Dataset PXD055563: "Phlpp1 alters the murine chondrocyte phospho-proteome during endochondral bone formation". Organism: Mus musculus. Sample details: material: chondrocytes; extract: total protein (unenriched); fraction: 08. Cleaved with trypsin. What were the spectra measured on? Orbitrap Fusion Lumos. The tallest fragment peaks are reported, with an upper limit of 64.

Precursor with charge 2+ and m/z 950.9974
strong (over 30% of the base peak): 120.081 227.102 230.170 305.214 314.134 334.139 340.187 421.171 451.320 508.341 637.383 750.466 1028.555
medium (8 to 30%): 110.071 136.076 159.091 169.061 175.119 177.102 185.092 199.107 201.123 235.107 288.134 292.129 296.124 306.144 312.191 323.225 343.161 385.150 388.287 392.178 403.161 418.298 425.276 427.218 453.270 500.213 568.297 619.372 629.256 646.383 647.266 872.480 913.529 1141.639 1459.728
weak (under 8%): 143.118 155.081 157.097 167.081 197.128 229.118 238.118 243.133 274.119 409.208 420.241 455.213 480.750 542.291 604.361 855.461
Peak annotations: {"451.320": "y1", "508.341": "y2", "637.383": "y3", "750.466": "y4", "913.529": "y5", "1028.555": "y6", "1141.639": "y7", "334.139": "b3", "421.171": "b4", "647.266": "b6", "619.372": "y3-H2O", "169.061": "b2-H2O", "403.161": "b4-H2O", "500.213": "b5-H2O", "629.256": "b6-H2O", "306.144": "a3", "157.097": "int SP-CO", "167.081": "int SP-H2O", "185.092": "int SP", "199.107": "int PE-CO", "201.123": "int ID-CO", "227.102": "int PE", "229.118": "int ID", "235.107": "int FS", "243.133": "int EL", "274.119": "int GFS-H2O", "292.129": "int GFS", "296.124": "int SPE-H2O", "314.134": "int SPE", "340.187": "int PEL", "392.178": "int IDY", "427.218": "int SPEL", "453.270": "int PELI", "568.297": "int PELID", "120.081": "imm(F)", "136.076": "imm(Y)", "305.214": "tag ion"}
Peptide: [Acetyl]-SGFSPELIDYLEGK[TMTpro] [99%]
Matched intensity: 78%; Cleavages seen: 10 of 13; Species: Mus musculus